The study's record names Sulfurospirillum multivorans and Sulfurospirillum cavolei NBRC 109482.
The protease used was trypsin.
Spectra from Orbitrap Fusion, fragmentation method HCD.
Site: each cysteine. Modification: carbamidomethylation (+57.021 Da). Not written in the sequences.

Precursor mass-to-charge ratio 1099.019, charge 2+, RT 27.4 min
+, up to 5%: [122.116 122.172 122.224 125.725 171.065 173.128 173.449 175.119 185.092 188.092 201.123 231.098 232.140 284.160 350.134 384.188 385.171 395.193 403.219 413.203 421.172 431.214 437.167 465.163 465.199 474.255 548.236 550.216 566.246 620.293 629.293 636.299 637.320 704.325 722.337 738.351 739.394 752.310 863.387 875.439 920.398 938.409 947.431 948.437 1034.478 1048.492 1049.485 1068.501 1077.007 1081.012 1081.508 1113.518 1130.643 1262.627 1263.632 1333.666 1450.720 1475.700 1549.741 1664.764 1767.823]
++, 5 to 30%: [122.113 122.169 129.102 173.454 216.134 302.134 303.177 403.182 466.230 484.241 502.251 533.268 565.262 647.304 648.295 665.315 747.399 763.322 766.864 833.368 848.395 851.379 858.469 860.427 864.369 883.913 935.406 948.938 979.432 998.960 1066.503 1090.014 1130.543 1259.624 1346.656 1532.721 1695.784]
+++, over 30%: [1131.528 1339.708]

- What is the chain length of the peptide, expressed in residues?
  It contains 21 residues.

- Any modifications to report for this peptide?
  Yes - deamidation on N15.

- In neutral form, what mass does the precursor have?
  The neutral mass is 2196.023 Da, from (m/z − 1.00728) × 2.

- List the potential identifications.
  VTTEAYGESKPVATN[Deamidated]DTEAGR, probability 0.99

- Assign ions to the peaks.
  1131.53 → y11
533.27 → y5
1532.72 → y15
1346.66 → y13
648.30 → y6
1090.01 → precursor-18(2+)
935.41 → y9
502.25 → b5
998.96 → y19(2+)
883.91 → y17(2+)
848.40 → y16(2+)
1259.62 → y12
303.18 → y3
864.37 → y8
851.38 → b8
403.18 → internal TTEA
302.13 → internal TEA
484.24 → b5-18
1695.78 → y16
647.30 → b6-18
1066.50 → b10
216.13 → internal SK
833.37 → b8-18
766.86 → y15(2+)
763.32 → y7
948.94 → y18(2+) M+1
665.32 → b6
1049.49 → y20(2+)
1475.70 → y14
1664.76 → b16
284.16 → b3-18
1034.48 → y10
938.41 → b9
474.26 → a5
232.14 → y2
920.40 → b9-18
175.12 → y1
431.21 → b4
722.34 → b7
413.20 → b4-18
437.17 → internal YGES
948.44 → y18(2+)
637.32 → a6
1333.67 → b13
1113.52 → y11-18
704.33 → b7-18
1048.49 → b10-18
231.10 → internal TE
1263.63 → b12 M+1
465.20 → internal TEAY
1549.74 → b15
201.12 → b2
1262.63 → b12
350.13 → internal YGE
403.22 → a4
421.17 → internal EAYG
173.13 → a2
738.35 → y14(2+)

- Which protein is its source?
  Outer membrane peptidoglycan-binding protein (SMUL_2633, A0AA86ANZ5, Sulfurospirillum multivorans), residues 304 to 324.